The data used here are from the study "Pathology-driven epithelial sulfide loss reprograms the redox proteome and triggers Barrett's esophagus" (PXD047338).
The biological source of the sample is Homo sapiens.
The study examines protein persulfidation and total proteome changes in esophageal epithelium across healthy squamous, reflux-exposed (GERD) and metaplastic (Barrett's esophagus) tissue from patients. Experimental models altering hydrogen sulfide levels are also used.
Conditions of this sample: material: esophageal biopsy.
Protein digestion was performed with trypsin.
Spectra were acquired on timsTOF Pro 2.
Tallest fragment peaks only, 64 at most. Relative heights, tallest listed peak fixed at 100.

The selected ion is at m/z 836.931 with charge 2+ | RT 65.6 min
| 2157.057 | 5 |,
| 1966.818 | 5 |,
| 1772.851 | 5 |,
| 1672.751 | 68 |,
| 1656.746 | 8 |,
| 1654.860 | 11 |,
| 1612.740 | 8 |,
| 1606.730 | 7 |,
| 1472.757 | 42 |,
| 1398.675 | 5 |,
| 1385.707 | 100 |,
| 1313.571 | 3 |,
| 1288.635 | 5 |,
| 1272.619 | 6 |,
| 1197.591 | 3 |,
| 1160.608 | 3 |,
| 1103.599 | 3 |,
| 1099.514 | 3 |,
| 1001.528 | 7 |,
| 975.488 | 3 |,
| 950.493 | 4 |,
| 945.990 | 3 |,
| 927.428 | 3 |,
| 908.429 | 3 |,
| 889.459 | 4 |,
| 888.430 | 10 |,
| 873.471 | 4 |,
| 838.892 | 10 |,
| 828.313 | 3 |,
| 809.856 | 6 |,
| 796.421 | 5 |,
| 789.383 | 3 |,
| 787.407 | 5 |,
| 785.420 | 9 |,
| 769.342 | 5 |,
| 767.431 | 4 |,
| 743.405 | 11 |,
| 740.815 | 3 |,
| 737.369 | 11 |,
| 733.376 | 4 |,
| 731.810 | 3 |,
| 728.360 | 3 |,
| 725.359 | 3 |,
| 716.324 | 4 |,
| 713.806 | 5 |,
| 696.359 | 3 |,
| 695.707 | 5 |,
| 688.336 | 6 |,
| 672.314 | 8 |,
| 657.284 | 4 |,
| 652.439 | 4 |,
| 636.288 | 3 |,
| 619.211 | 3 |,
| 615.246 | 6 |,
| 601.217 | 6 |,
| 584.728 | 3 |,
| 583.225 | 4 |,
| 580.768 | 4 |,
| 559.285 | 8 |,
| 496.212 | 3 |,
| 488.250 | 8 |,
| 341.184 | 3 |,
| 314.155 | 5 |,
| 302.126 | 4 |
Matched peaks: 488.25: y4 | 559.29: y5 +A | 688.34: y6 +E | 787.41: y7 +V | 888.43: y8 +T | 1001.53: y9 +L | 1288.64: y12 +EGT | 1385.71: y13 +P | 1472.76: y14 +S | 672.31: b7 | 728.36: y14-NH3^2
Best candidate: SLSPEGTLTVEAPM[Oxidation]PK
Estimated probability: 0.90
Mods: oxidation on M14
Chemical formula: C72H121N17O26S
Matched intensity: 39%
Bond coverage: 9 of 15
Taxon: Homo sapiens
Observed mass: 1671.847 Da
Termini: one end was not made by the enzyme